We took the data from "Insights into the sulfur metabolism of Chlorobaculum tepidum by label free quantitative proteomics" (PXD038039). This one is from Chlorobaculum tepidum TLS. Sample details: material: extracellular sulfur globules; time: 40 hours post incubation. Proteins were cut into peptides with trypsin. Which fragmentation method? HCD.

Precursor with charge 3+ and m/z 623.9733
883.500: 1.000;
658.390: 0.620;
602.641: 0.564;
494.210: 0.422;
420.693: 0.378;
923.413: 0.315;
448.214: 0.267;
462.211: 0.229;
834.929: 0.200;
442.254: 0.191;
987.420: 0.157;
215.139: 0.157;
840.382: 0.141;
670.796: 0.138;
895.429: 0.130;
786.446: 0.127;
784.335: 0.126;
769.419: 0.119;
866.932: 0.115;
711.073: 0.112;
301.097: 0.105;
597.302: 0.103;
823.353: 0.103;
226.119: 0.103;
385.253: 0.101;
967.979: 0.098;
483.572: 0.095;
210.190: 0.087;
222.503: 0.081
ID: HM[+31.9898]RPTQGM[+15.9949]PQGAIIER (confidence 40%)
Fragment matches: [(226.119, "int(PQ)"), (301.097, "b2"), (420.693, "b7²⁺"), (442.254, "y8²⁺"), (494.210, "b8²⁺"), (602.641, "parent-CH4SO³⁺"), (658.390, "y6"), (670.796, "b12²⁺"), (769.419, "y7-NH3"), (786.446, "y7"), (823.353, "b7-NH3"), (834.929, "y15-CH4SO²⁺"), (840.382, "b7"), (866.932, "y15²⁺"), (883.500, "y8"), (923.413, "b8-CH4SO"), (987.420, "b8")]